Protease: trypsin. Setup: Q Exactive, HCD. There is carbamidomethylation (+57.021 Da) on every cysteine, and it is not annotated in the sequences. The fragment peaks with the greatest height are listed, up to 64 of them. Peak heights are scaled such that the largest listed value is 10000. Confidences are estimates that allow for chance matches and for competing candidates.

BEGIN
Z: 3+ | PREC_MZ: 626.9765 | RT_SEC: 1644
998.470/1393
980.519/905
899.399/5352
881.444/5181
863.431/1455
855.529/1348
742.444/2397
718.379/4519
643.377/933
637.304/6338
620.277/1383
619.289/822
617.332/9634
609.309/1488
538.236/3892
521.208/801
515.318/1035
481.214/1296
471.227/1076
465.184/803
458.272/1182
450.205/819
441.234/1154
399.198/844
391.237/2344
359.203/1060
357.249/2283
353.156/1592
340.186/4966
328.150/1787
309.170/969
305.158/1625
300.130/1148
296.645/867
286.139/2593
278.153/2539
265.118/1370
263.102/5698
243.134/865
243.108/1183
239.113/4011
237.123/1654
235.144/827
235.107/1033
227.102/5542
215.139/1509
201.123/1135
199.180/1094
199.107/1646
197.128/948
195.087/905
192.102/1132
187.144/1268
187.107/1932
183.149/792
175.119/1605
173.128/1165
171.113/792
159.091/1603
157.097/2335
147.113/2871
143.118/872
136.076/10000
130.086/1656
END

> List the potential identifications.
THNQGVFDVYTPEIMK
Reliability: very high
Other contenders: none close

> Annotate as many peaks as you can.
- 147.113: y1
- 278.153: y2
- 391.237: y3
- 617.332: y5
- 309.170: y5++
- 718.379: y6
- 881.444: y7
- 980.519: y8
- 239.113: b2
- 353.156: b3
- 481.214: b4
- 538.236: b5
- 637.304: b6
- 899.399: b8
- 450.205: b8++
- 998.470: b9
- 130.086: y1-NH3
- 863.431: y7-H2O
- 521.208: b5-NH3
- 619.289: b6-H2O
- 620.277: b6-NH3
- 609.309: a6
- 157.097: GV internal
- 171.113: TP-CO internal
- 199.107: TP internal
- 215.139: EI-CO internal
- 227.102: PE internal
- 235.107: FD-CO internal
- 237.123: YT-CO internal
- 243.108: NQ internal
- 243.134: EI internal
- 263.102: FD internal
- 265.118: YT internal
- 300.130: NQG internal
- 328.150: TPE internal
- 340.186: PEI internal
- 399.198: NQGV internal
- 441.234: TPEI internal
- 471.227: PEIM internal
- 136.076: imm(Y)